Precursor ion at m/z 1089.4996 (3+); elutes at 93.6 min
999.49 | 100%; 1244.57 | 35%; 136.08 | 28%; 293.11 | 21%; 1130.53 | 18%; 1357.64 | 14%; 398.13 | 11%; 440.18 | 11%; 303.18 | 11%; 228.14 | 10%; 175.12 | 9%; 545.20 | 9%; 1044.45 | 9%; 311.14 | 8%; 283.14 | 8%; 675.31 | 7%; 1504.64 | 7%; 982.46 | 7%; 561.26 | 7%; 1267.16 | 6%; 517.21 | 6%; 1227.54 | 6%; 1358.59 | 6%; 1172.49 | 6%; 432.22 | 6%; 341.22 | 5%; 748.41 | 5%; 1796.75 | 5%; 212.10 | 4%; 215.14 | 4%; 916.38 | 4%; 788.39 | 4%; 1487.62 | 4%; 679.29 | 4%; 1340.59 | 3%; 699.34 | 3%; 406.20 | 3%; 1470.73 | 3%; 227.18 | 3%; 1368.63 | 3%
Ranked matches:
  ADNN[Ammonia-loss]FNKEQQNAFYEILNMPNLNEEQR	very weak, 35%
  ADN[Ammonia-loss]NFNKEQQNAFYEILNMPNLNEEQR	very weak, 30%
  ADNNFN[Ammonia-loss]KEQQNAFYEILNMPNLNEEQR	very weak, 5%
Peak annotations (first sequence): 175.12 y1 | 303.18 y2 | 432.22 y3 | 561.26 y4 | 675.31 y5 | 788.39 y6 | 999.49 y8 | 1130.53 y9 | 1244.57 y10 | 1357.64 y11 | 1470.73 y12 | 398.13 b4 | 545.20 b5 | 916.38 b8 | 1044.45 b9 | 1172.49 b10 | 679.29 b12++ | 1504.64 b13 | 1796.75 b15 | 982.46 y8-NH3 | 1227.54 y10-NH3 | 1487.62 b13-NH3 | 517.21 a5 | 212.10 internal-PN | 227.18 internal-IL | 228.14 internal-LN | 283.14 internal-FY-CO | 293.11 internal-YE | 311.14 internal-FY | 341.22 internal-ILN | 406.20 internal-YEI | 440.18 internal-FYE | 136.08 immonium Y

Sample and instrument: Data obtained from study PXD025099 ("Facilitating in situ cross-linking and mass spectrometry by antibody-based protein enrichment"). The material is from Homo sapiens. Protein digestion was performed with trypsin. The peptide ions were fragmented by HCD; the mass spectrometer was Q Exactive HF.